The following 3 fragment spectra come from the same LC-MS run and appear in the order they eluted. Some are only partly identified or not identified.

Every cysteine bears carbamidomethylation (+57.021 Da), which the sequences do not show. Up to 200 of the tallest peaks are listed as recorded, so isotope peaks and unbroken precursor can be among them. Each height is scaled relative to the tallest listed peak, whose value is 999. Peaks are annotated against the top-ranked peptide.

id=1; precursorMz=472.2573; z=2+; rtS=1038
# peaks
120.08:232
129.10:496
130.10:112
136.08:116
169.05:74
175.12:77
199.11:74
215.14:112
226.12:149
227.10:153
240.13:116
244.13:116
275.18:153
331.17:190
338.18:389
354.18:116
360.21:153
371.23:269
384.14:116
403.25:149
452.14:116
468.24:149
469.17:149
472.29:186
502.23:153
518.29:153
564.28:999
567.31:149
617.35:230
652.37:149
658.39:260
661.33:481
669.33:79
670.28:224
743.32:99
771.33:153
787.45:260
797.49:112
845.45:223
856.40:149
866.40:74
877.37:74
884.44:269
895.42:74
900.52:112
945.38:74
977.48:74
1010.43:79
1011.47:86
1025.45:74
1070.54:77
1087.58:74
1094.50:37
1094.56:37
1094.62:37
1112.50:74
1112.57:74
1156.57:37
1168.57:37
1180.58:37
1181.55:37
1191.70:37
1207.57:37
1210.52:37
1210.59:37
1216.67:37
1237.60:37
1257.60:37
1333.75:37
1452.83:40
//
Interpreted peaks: no assignments
Leading candidate: unknown

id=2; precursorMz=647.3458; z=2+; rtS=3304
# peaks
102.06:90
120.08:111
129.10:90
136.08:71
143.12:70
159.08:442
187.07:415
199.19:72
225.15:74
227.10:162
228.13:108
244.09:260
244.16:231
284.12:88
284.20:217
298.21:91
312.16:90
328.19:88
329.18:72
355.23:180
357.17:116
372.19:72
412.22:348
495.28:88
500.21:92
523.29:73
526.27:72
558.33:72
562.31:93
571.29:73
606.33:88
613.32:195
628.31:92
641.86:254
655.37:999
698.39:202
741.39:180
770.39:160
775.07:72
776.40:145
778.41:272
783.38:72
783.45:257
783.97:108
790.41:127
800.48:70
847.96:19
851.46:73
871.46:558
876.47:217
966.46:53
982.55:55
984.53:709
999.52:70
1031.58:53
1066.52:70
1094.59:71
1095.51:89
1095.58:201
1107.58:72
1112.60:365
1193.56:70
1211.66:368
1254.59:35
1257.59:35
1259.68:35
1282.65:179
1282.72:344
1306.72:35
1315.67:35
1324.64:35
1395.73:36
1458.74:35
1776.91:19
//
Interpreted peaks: no assignments
Leading candidate: none found

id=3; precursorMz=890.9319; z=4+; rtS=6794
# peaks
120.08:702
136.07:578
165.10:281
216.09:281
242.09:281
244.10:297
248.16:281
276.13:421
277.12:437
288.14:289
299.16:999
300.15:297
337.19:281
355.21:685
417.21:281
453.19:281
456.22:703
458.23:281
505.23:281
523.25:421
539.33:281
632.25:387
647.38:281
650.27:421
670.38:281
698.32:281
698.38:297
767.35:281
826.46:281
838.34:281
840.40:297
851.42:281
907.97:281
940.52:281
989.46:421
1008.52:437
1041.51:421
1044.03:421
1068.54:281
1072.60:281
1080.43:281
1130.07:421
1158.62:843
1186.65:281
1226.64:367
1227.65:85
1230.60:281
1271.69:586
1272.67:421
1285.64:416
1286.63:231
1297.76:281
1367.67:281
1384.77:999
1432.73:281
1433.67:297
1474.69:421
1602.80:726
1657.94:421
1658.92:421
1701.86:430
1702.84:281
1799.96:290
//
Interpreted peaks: no assignments
Leading candidate: no reliable match

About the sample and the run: The sample derives from Cyprinus carpio. The study examines how common carp skin mucus proteins change after exposure to the ciliate parasite Ichthyophthirius multifiliis. Fish were exposed by cohabitation with naturally infected gourami, and their skin mucus was sampled at 1 and 9 days post-exposure, alongside non-exposed controls (3 fish per group). Sample conditions: material: skin mucus; treatment: Ichthyophthirius multifiliis exposure by cohabitation; time: 1 day post-exposure; group: exposed 1 day. Digestion: trypsin. Mass spectrometer used: TripleTOF 5600.